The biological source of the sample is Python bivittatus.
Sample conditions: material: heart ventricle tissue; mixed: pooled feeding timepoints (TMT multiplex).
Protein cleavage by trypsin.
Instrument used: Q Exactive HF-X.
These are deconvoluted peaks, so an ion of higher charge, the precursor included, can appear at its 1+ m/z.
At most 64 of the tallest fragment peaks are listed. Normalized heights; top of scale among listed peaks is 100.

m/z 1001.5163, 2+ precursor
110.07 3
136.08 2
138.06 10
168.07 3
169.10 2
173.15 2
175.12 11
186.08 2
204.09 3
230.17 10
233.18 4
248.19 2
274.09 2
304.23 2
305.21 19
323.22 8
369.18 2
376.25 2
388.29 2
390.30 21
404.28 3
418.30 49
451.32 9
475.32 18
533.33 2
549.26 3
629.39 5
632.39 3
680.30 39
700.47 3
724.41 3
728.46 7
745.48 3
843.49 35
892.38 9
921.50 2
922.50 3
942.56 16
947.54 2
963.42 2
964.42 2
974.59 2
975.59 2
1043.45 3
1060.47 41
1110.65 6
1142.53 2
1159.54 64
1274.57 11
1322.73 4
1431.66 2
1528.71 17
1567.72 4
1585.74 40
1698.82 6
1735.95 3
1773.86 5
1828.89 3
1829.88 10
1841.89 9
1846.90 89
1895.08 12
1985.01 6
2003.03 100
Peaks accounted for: y11 1159.54, b1 418.30, y10 1060.47, y6 680.30, b6 843.49, a1 390.30, intact tag 305.21, b2 475.32, b7 942.56, y12 1274.57, y1 175.12, y8 892.38, b5 728.46, b9 1110.65, b4 629.39, b11 1322.73, a5 700.47, y10-NH3 1043.45, y5 549.26, internal PA 169.10, internal PGVD 369.18, y9 iso1 964.42, y9 963.42
Plausible peptides:
1) (tmtpro)-IGPGVDVPAPDMSTGER, 99%
Modified residues: a TMTpro tag on the N-terminus | Theoretical neutral mass: 2001.0162 Da | Share of listed intensity explained: 48% | Cleavages seen: 11 of 16 | From protein: Glutamate dehydrogenase (GLUD1, A0A9F2RCE4) | Protein's organism: Python bivittatus | Measured neutral mass: 2001.018 Da | Order not shown by the fragments: P3-G4, P10-D11, S13-E16